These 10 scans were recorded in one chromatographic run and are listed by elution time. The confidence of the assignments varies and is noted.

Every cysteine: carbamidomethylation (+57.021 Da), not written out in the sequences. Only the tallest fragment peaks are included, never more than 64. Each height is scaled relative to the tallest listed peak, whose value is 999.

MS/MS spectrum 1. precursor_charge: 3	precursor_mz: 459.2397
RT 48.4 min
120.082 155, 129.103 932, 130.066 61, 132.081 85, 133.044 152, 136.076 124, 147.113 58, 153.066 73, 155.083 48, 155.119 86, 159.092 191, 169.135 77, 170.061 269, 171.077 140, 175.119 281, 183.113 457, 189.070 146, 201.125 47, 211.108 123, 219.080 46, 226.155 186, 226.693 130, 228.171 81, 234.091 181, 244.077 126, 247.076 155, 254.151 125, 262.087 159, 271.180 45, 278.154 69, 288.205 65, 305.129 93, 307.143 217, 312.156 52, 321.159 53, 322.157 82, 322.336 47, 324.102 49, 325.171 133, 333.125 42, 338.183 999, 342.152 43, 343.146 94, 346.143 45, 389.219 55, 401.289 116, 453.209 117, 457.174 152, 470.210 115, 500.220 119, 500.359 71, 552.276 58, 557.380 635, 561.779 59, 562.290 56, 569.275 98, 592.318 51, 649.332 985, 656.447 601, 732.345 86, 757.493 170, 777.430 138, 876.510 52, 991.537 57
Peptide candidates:
1. AT[-18.0106]VMDVKPVDYR (moderate, 80%)
Assignments: 175.119 -> y(1), 338.183 -> y(2), 453.209 -> y(3), 552.276 -> y(4), 649.332 -> y(5), 325.171 -> y(5)^2+, 777.430 -> y(6), 389.219 -> y(6)^2+, 876.510 -> y(7), 991.537 -> y(8), 561.779 -> y(9)^2+, 155.083 -> b(2), 254.151 -> b(3), 500.220 -> b(5), 321.159 -> y(2)-NH3, 226.155 -> a(3), 312.156 -> internal PVD, 346.143 -> internal VMD, 136.076 -> Imm-Y

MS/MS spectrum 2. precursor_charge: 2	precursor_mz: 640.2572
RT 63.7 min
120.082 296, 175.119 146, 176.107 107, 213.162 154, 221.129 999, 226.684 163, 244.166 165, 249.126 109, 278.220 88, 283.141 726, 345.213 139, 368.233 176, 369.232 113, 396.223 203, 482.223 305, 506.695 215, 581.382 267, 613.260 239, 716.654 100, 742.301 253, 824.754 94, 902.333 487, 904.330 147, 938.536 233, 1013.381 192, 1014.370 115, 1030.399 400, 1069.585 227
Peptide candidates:
1. TFQCEMCFR selected as M+1 (very strong, 99%)
From protein: PR domain zinc finger protein 15 (PRDM15, P57071)
Assignments: 175.119 -> y(1), 482.223 -> y(3), 613.260 -> y(4), 742.301 -> y(5), 902.333 -> y(6), 1030.399 -> y(7), 249.126 -> b(2), 1013.381 -> y(7)-NH3, 506.695 -> y(7)-H2O^2+, 221.129 -> a(2), 120.082 -> Imm-F

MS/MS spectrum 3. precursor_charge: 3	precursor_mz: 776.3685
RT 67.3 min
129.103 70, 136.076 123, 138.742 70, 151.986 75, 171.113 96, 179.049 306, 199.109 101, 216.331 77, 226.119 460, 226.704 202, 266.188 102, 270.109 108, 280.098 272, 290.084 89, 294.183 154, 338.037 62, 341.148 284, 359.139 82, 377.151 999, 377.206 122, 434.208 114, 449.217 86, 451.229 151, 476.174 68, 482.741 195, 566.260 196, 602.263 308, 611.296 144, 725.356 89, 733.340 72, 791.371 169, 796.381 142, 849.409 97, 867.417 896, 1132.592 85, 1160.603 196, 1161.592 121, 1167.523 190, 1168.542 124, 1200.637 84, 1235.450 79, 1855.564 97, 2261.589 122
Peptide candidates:
1. MQTHLGGAAPPVPGDAPQPQPTC (strong, 90%)
Error: +0.1 ppm | From protein: Isoform 2 of Myc-associated zinc finger protein (MAZ, P56270-2)
Assignments: 179.049 -> y(1), 280.098 -> y(2), 377.151 -> y(3), 602.263 -> y(5), 1167.523 -> y(11), 611.296 -> b(5), 796.381 -> b(8), 867.417 -> b(9), 434.208 -> b(9)^2+, 482.741 -> b(10)^2+, 1160.603 -> b(12), 359.139 -> y(3)-H2O, 849.409 -> b(9)-H2O, 1132.592 -> a(12), 171.113 -> internal LG, 199.109 -> internal PT, 226.119 -> internal PQ, 270.109 -> internal PGD, 294.183 -> internal PPV, 341.148 -> internal PGDA, 451.229 -> internal PQPQ, 566.260 -> internal PGDAPQ

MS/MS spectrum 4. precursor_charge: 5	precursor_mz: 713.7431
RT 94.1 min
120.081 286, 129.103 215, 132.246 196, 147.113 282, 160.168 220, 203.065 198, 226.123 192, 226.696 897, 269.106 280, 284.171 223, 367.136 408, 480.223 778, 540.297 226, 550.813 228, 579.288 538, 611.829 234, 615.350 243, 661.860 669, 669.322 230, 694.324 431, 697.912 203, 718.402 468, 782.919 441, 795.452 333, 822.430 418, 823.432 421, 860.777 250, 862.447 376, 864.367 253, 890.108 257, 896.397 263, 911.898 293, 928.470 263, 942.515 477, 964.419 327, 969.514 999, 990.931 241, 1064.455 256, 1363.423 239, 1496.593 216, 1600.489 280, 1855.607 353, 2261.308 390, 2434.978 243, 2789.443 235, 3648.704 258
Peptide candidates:
1. HNDIVDSDSDAEDRGTLSAELTAAHFGGGGGLLHK selected as M+2 (strong, 90%)
From protein: Nucleolar protein 14 (NOP14, P78316)
Assignments: 147.113 -> y(1), 284.171 -> y(2), 795.452 -> y(9), 942.515 -> y(10), 540.297 -> y(11)^2+, 661.860 -> y(14)^2+, 718.402 -> y(15)^2+, 782.919 -> y(16)^2+, 822.430 -> y(25)^3+, 860.777 -> y(26)^3+, 367.136 -> b(3), 480.223 -> b(4), 579.288 -> b(5), 694.324 -> b(6), 864.367 -> b(16)^2+, 964.419 -> b(18)^2+, 1064.455 -> b(20)^2+, 129.103 -> y(1)-H2O, 911.898 -> b(17)-H2O^2+, 990.931 -> b(19)-H2O^2+, 120.081 -> Imm-F

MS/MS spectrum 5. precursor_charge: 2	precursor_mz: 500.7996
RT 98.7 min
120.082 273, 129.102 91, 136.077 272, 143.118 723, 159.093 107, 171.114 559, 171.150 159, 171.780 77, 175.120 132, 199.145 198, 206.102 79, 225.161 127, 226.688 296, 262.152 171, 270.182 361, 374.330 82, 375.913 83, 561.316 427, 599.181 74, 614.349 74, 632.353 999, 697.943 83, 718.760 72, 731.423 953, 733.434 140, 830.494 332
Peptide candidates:
1. GIVVAWLSR (very strong, 99%)
Error: -1.9 ppm | From protein: Ribosomal biogenesis protein LAS1L (LAS1L, Q9Y4W2)
Assignments: 175.120 -> y(1), 262.152 -> y(2), 561.316 -> y(4), 632.353 -> y(5), 731.423 -> y(6), 830.494 -> y(7), 171.114 -> b(2), 270.182 -> b(3), 614.349 -> y(5)-H2O, 143.118 -> a(2), 171.150 -> internal VV-CO, 199.145 -> internal VV, 159.093 -> Imm-W

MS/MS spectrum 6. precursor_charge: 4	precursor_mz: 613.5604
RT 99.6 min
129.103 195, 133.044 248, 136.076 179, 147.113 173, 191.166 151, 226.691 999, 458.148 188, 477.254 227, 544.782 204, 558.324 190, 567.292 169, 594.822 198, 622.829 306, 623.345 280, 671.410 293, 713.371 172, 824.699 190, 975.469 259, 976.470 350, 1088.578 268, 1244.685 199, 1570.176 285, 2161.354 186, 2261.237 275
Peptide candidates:
1. KLQTSLTCNSMVLFDHVGCLK (strong, 90%)
Error: +0.2 ppm | From protein: DNA topoisomerase 2-alpha (TOP2A, P11388)
Assignments: 147.113 -> y(1), 477.254 -> y(4), 713.371 -> y(6), 975.469 -> y(8), 544.782 -> y(9)^2+, 558.324 -> b(5), 671.410 -> b(6), 567.292 -> b(10)^2+, 129.103 -> y(1)-H2O, 133.044 -> Imm-C(cam)

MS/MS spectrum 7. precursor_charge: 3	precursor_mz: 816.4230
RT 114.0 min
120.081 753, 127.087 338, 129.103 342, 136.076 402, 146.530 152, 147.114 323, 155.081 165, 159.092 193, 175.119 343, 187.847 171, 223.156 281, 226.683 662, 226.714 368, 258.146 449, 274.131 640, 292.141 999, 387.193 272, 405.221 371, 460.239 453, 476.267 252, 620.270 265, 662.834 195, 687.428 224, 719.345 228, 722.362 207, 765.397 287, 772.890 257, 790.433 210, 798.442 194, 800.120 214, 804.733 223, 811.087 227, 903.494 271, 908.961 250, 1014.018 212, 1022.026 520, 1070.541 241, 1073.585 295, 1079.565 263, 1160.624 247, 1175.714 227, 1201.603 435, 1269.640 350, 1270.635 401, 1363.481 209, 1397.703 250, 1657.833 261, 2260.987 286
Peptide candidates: unassigned

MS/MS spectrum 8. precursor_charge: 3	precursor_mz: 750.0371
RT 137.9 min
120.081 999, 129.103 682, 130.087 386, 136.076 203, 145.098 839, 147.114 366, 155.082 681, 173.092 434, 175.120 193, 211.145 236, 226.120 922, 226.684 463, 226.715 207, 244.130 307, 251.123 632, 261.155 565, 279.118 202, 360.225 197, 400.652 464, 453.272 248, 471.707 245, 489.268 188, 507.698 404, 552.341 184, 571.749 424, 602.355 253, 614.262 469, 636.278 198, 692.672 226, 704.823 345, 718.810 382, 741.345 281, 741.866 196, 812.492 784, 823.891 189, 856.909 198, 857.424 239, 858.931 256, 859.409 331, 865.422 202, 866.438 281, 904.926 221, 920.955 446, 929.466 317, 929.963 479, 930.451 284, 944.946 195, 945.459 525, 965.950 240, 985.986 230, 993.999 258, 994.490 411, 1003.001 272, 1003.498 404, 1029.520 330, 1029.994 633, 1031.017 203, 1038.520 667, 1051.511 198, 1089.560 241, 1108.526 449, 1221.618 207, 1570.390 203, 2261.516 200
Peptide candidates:
1. ATAFNEQVDKFFPLIEVNK plus a calcium ion in place of two protons (+37.947 Da), site not determined (strong, 90%)
From protein: Replication protein A 70 kDa DNA-binding subunit (RPA1, P27694)
Assignments: 147.114 -> y(1), 261.155 -> y(2), 360.225 -> y(3), 489.268 -> y(4), 602.355 -> y(5), 812.492 -> y(7), 929.466 -> y(15)^2+, 1003.001 -> y(16)^2+, 1038.520 -> y(17)^2+, 173.092 -> b(2), 244.130 -> b(3), 571.749 -> b(10)^2+, 718.810 -> b(12)^2+, 823.891 -> b(14)^2+, 944.946 -> b(16)^2+, 994.490 -> b(17)^2+, 1051.511 -> b(18)^2+, 129.103 -> y(1)-H2O, 130.087 -> y(1)-NH3, 920.955 -> y(15)-NH3^2+, 993.999 -> y(16)-H2O^2+, 1029.520 -> y(17)-H2O^2+, 1029.994 -> y(17)-NH3^2+, 155.082 -> b(2)-H2O, 226.120 -> b(3)-H2O, 636.278 -> b(11)-H2O^2+, 985.986 -> b(17)-NH3^2+, 145.098 -> a(2), 211.145 -> internal PL, 453.272 -> internal PLIE, 552.341 -> internal PLIEV, 120.081 -> Imm-F, 929.963 -> y(15)^2+ isotope, 1003.498 -> y(16)^2+ isotope

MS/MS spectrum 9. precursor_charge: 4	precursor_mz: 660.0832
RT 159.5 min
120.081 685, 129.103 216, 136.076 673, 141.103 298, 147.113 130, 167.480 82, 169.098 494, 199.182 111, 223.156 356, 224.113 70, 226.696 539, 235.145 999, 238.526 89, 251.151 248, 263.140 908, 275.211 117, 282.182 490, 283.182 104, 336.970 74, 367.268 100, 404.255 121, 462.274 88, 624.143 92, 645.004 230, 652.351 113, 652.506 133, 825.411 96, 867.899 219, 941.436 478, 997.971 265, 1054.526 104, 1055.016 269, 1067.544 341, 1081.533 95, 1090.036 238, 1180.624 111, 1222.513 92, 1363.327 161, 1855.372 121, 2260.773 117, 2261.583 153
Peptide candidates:
1. VYVPALIFGQLLTSSNYDDDEKK, carrying a sodium ion in place of a proton (+21.982 Da) at an undetermined site (weak, 40%)
Assignments: 147.113 -> y(1), 275.211 -> y(2), 404.255 -> y(3), 1222.513 -> y(10), 867.899 -> y(15)^2+, 941.436 -> y(16)^2+, 997.971 -> y(17)^2+, 1054.526 -> y(18)^2+, 1090.036 -> y(19)^2+, 263.140 -> b(2), 129.103 -> y(1)-H2O, 1081.533 -> y(19)-NH3^2+, 235.145 -> a(2), 141.103 -> internal PA-CO, 169.098 -> internal PA, 282.182 -> internal PAL, 120.081 -> Imm-F, 136.076 -> Imm-Y

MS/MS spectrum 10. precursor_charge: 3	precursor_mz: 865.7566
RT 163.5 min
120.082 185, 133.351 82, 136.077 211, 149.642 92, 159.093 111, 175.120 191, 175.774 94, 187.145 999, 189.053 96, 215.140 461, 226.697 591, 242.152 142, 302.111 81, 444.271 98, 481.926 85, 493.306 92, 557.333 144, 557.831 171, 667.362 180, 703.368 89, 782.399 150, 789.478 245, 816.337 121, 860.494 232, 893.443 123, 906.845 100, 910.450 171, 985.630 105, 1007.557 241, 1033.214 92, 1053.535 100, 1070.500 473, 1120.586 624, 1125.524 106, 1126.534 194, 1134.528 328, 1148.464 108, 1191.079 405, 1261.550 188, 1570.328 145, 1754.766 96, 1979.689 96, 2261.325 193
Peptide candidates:
1. TILQGNYIQYSGDPLQDFTLMR with a sodium ion in place of a proton (+21.982 Da) (unlocalised) (weak, 40%)
Assignments: 175.120 -> y(1), 667.362 -> y(5), 782.399 -> y(6), 910.450 -> y(7), 1120.586 -> y(9), 1070.500 -> y(18)^2+, 1134.528 -> y(19)^2+, 1191.079 -> y(20)^2+, 215.140 -> b(2), 1125.524 -> y(19)-H2O^2+, 187.145 -> a(2), 242.152 -> internal LQ, 120.082 -> Imm-F, 136.077 -> Imm-Y

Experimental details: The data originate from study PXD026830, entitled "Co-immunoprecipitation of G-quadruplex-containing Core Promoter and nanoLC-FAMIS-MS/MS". Biological source: Homo sapiens. Sample details: strain: HEK293T; material: nuclear extract; extract: pull-down with biotinylated G4-containing core promoter DNA; treatment: vehicle (DMSO). The digest was prepared with trypsin. For these measurements the instrument was Orbitrap Exploris 480 and fragmentation was done by HCD.